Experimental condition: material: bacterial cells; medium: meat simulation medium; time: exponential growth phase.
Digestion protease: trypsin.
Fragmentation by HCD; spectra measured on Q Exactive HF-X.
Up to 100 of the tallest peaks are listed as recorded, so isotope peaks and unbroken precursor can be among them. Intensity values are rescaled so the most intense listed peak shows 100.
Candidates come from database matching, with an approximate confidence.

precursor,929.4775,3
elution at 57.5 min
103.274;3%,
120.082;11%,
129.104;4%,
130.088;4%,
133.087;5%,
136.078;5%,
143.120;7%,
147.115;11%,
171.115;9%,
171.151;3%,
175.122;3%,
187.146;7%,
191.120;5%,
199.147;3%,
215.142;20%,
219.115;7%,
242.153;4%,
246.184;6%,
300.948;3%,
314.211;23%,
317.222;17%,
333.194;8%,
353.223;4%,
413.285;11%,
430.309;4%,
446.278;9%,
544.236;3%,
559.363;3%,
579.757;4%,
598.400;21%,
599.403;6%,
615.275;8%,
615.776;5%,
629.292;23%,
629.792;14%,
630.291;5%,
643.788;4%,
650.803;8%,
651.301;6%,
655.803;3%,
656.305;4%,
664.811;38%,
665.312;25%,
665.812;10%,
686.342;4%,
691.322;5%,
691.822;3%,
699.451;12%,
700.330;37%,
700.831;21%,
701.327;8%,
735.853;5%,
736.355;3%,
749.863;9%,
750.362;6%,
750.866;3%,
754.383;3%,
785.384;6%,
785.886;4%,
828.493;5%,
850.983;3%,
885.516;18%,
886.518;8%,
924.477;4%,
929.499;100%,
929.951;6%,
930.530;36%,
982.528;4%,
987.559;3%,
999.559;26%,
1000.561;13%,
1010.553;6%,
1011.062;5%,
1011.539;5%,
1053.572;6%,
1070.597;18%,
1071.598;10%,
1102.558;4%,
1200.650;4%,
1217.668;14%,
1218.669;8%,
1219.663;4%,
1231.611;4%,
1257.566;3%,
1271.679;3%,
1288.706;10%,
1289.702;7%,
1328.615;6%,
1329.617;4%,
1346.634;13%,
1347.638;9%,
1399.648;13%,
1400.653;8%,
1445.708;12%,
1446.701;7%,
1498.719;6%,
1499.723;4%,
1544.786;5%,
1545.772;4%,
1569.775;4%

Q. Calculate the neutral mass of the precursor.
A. By the relation M = (m/z − 1.00728) × 3, M is 2785.411 Da.

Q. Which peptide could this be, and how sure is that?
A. AVLEM[+15.9949]VHQSMDAAVAFANGETPAIAVK
Confidence in the match: very strong

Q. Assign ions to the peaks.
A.
120.082,imm(F)
129.104,y1-18
130.088,y1-17
143.120,a2
147.115,y1
171.115,b2
191.120,int AF-28
219.115,int AF
242.153,int AAV
246.184,y2
317.222,y3
353.223,int PAIA
413.285,y4-17
430.309,y4
598.400,y6
599.403,y6 M+1
629.292,b11(2+)
629.792,b11(2+) M+1
630.291,b11(2+) M+2
655.803,b12-18(2+)
656.305,b12-18(2+) M+1
664.811,b12(2+)
665.312,b12(2+) M+1
665.812,b12(2+) M+2
691.322,b13-18(2+)
691.822,b13-18(2+) M+1
699.451,y7
700.330,b13(2+)
700.831,b13(2+) M+1
701.327,b13(2+) M+2
749.863,b14(2+)
750.362,b14(2+) M+1
750.866,b14(2+) M+2
785.384,b15(2+)
785.886,b15(2+) M+1
828.493,y8
885.516,y9
886.518,y9 M+1
924.477,b8
982.528,y10-17
999.559,y10
1000.561,y10 M+1
1053.572,y11-17
1070.597,y11
1071.598,y11 M+1
1200.650,y12-17
1217.668,y12
1218.669,y12 M+1
1219.663,y12 M+2
1257.566,b11
1271.679,y13-17
1288.706,y13
1289.702,y13 M+1
1328.615,b12
1329.617,b12 M+1
1399.648,b13
1400.653,b13 M+1
1498.719,b14
1499.723,b14 M+1
Probably co-isolated: TLVVVDEDNENAILSAR, charge 2, m/z 929.49; its peaks: y1 175.122, b2 215.142, b3 314.211, y3 333.194, y4 446.278, y5 559.363, y10 1102.558, y11 1231.611, y12 1346.634, y13 1445.708